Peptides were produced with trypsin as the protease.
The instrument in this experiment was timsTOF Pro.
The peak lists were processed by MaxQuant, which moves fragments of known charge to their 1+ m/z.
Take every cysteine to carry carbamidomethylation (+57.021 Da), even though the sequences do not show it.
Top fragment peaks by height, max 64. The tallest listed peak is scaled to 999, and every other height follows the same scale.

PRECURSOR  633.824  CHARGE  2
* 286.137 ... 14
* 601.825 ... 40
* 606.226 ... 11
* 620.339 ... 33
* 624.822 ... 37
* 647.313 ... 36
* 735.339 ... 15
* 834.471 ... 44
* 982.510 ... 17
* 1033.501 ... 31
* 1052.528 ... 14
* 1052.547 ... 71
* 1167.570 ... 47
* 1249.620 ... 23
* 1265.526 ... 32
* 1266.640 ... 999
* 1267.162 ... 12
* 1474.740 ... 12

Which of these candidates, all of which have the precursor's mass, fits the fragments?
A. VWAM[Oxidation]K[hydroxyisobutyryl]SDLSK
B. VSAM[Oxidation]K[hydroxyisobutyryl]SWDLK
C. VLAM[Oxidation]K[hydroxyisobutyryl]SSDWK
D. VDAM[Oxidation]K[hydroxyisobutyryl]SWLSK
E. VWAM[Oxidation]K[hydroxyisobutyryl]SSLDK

Selected: D, VDAM[Oxidation]K[hydroxyisobutyryl]SWLSK.

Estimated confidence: 0.90
Peak annotations:
- 620.34: y5
- 834.47: y6
- 1052.55: y8
- 1167.57: y9
- 286.14: b3
- 647.31: b5
- 1033.50: b8
- 601.83: p-CH4SO++
- 624.82: p-H2O++
- 1266.64: p